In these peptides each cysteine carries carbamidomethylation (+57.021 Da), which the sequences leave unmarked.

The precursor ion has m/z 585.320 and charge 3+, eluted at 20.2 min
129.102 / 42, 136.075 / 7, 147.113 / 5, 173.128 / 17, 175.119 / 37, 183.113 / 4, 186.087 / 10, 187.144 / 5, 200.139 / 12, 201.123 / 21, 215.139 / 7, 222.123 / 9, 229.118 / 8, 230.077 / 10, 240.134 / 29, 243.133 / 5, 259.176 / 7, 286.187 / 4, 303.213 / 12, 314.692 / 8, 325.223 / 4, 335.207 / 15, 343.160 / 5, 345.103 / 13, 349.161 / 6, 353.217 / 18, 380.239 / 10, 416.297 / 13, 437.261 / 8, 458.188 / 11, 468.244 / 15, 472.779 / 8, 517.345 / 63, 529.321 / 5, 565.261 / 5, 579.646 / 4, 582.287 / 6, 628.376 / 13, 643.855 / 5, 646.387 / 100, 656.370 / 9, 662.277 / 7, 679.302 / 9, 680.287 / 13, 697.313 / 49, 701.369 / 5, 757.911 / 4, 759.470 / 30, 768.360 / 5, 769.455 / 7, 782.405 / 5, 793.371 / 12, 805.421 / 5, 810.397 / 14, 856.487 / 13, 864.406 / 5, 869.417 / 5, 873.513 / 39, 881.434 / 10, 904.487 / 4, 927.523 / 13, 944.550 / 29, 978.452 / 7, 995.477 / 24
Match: [Gln->pyro-Glu]-QKLDNDLANIETLKR - 99%
Theoretical neutral mass: 1752.9370 Da; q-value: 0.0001; Source protein: Uncharacterized protein (Cthe_1101, A3DEF4); Position in protein: 51-65; Taxon: Acetivibrio thermocellus; Order taken from the database: Q1-K2
Peaks accounted for:
129.102 / 42 = unknown, 136.075 / 7 = unknown, 147.113 / 5 = unknown, 173.128 / 17 = unknown, 175.119 / 37 = y1, 183.113 / 4 = unknown, 186.087 / 10 = int(AN), 187.144 / 5 = int(TL-CO), 200.139 / 12 = y3-NH3(2+), 201.123 / 21 = int(LD-CO), 215.139 / 7 = int(TL), 222.123 / 9 = b2-H2O, 229.118 / 8 = int(LD), 230.077 / 10 = int(DN), 240.134 / 29 = b2, 243.133 / 5 = int(IE), 259.176 / 7 = y4(2+), 286.187 / 4 = y2-NH3, 303.213 / 12 = y2, 314.692 / 8 = y5-H2O(2+), 325.223 / 4 = a3, 335.207 / 15 = b3-H2O, 343.160 / 5 = int(LDN), 345.103 / 13 = int(DND), 349.161 / 6 = b6(2+), 353.217 / 18 = b3, 380.239 / 10 = y6(2+), 416.297 / 13 = y3, 437.261 / 8 = y7(2+), 458.188 / 11 = int(LDND), 468.244 / 15 = b4, 472.779 / 8 = y8(2+), 517.345 / 63 = y4, 529.321 / 5 = y9(2+), 565.261 / 5 = b5-NH3, 579.646 / 4 = parent-NH3(3+), 582.287 / 6 = b5, 628.376 / 13 = y5-H2O, 643.855 / 5 = y11(2+), 646.387 / 100 = y5, 656.370 / 9 = unknown, 662.277 / 7 = unknown, 679.302 / 9 = b6-H2O, 680.287 / 13 = b6-NH3, 697.313 / 49 = b6, 701.369 / 5 = y12(2+), 757.911 / 4 = y13(2+), 759.470 / 30 = y6, 768.360 / 5 = unknown, 769.455 / 7 = unknown, 782.405 / 5 = a7, 793.371 / 12 = b7-NH3, 805.421 / 5 = unknown, 810.397 / 14 = b7, 856.487 / 13 = y7-NH3, 864.406 / 5 = b8-NH3, 869.417 / 5 = unknown, 873.513 / 39 = y7, 881.434 / 10 = b8, 904.487 / 4 = unknown, 927.523 / 13 = y8-NH3, 944.550 / 29 = y8, 978.452 / 7 = b9-NH3, 995.477 / 24 = b9

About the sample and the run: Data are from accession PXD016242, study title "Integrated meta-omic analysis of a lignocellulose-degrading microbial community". Experimental condition: organism: SEM1b microbial consortium (Ruminiclostridium thermocellum, Coprothermobacter proteolyticus, Methanothermobacter thermautotrophicus and others); material: cells from culture; medium: spruce cellulose medium; time: 18 h. The protein sample was treated with trypsin for digestion. Acquired on Q Exactive with HCD.